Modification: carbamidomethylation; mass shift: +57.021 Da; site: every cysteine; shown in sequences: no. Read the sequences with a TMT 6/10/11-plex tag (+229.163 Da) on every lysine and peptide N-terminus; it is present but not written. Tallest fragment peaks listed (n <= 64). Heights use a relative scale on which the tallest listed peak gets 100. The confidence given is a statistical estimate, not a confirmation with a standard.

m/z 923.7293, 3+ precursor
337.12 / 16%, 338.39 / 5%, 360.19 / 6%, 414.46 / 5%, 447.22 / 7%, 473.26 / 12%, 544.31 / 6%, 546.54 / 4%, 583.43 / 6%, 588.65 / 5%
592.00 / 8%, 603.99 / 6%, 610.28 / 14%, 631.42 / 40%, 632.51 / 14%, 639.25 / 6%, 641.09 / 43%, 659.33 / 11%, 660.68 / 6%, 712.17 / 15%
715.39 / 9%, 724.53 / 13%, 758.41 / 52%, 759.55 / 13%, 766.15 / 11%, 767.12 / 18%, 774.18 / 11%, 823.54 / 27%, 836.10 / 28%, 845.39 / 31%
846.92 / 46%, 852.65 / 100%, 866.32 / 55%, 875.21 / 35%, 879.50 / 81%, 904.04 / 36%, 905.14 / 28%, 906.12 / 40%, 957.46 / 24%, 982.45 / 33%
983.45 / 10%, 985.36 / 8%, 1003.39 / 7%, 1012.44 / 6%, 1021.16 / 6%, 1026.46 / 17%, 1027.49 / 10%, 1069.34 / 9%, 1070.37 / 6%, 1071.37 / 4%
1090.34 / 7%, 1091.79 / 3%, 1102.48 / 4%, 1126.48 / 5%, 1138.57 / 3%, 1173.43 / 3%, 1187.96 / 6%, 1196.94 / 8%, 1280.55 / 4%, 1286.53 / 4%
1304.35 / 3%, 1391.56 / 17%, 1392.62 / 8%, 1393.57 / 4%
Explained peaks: 360.19 -> y3 +GQR, 447.22 -> y4 +S, 631.42 -> y6 +PS, 982.45 -> y9 +PSS[+79.9663], 1069.34 -> y10 +S, 1126.48 -> y11 +G, 1280.55 -> y13 +PG, 641.09 -> y13++, 724.53 -> y14++ +S[+79.9663], 823.54 -> y16++ +PT, 414.46 -> b2 +AL, 659.33 -> b5 +SSA, 758.41 -> b6 +V, 957.46 -> b8 +QA, 715.39 -> y14-H2O++, 1026.46 -> b9-H3PO4, 1391.56 -> b12-H3PO4, 845.39 -> b16-H3PO4++, 1021.16 -> b19-H3PO4++, 473.26 -> a3, 632.51 -> y6 M+1, 759.55 -> b6 M+1, 983.45 -> y9 M+1, 1027.49 -> b9-H3PO4 M+1, 1070.37 -> y10 M+1, 1392.62 -> b12-H3PO4 M+1
Candidates, best first: {"ALSSAVQAS[+79.9663]PTS[+79.9663]PGGSPSS[+79.9663]PSSGQR": 0.75, "ALSSAVQAS[+79.9663]PT[+79.9663]SPGGSPSS[+79.9663]PSSGQR": 0.10, "ALSSAVQAS[+79.9663]PTS[+79.9663]PGGSPS[+79.9663]SPSSGQR": 0.05}
From protein: Histone-lysine N-methyltransferase 2A (KMT2A, Q03164) | Location: 3500-3524 | Species: Homo sapiens

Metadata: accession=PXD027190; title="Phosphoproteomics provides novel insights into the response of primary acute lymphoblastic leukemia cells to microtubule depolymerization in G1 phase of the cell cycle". Organism: Homo sapiens. RIPA lysis, FASP trypsin/LysC digestion, TMT10-plex labelling, TiO2 and Fe-NTA phosphopeptide enrichment, basic pH RP fractionation into 18 super-fractions, nanoLC C18, Orbitrap Fusion Lumos SPS-MS3. Experimental condition: strain: ALL-5 primary acute lymphoblastic leukemia cells; material: cells (G1 phase, elutriated); health: acute lymphoblastic leukemia; medium: Iscove's Modified Dulbecco's Medium with supplements; extract: phosphopeptide enriched (TiO2 and Fe-NTA). Digestion of the proteins employed trypsin. Spectra were acquired on Orbitrap Fusion Lumos. The fragment scans are low resolution (about ±0.5 m/z).